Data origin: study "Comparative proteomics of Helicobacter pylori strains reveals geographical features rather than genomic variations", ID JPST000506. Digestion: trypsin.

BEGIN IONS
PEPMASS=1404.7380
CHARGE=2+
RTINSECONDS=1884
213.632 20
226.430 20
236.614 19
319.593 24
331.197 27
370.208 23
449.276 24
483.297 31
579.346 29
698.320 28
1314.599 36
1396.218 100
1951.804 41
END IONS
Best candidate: QLQLIQLVEVLEDDDERLVNDPSK (weak, 60%)
Fragment assignments:
331.197 → y3
370.208 → b3
483.297 → b4
579.346 → b5-NH3
1396.218 → precursor-NH3 2+